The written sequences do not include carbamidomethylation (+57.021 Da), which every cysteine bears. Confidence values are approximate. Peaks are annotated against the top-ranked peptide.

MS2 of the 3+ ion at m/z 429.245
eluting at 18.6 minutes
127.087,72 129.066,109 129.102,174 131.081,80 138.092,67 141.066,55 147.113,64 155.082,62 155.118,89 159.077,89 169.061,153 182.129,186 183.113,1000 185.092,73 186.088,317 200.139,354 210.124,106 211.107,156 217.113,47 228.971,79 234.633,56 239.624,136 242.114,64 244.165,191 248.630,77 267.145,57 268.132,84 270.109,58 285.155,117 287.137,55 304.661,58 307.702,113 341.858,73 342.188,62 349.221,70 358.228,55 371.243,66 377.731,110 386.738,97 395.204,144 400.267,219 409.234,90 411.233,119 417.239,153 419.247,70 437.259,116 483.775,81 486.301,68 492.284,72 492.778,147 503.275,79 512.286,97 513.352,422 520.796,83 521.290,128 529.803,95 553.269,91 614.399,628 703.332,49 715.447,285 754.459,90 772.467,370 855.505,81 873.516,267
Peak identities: y1 +K (147.11); y2 +P (244.17); y3 +R (400.27); y4 +I (513.35); y5 +T (614.40); y5++ (307.70); y6 +T (715.45); y6++ (358.23); y7 +G (772.47); y7++ (386.74); y8 +T (873.52); y8++ (437.26); y10++ +GQ (529.80); b3 +QVG (285.16); y1-H2O (129.10); y6-H2O++ (349.22); y7-H2O (754.46); y7-H2O++ (377.73); y8-H2O (855.51); y9-H2O++ (492.28); y9-NH3++ (492.78); y10-H2O++ (520.80); y10-NH3++ (521.29); b2-H2O (210.12); b2-NH3 (211.11); b3-H2O (267.15); b3-NH3 (268.13); b4-H2O (395.20); b6-H2O (553.27); a2 (200.14); internal-TG-CO (131.08); internal-TG-H2O (141.07); internal-TG (159.08); internal-GQ (186.09); internal-GQT (287.14); internal-TIR (371.24)
Peptide: QVGQTGTTIRPK [0.99]
Chemical formula: C54H96N18O18
Share of listed intensity explained: 63%
Backbone bonds with an ion: 10 of 11
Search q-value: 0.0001
Residues whose order the peaks leave open: Q1-V2

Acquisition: Sample details: organism: Metallosphaera javensis; material: whole cells; treatment: none (host monoculture). Peptides were generated by digestion with trypsin. Measured on Orbitrap Exploris 480 (HCD).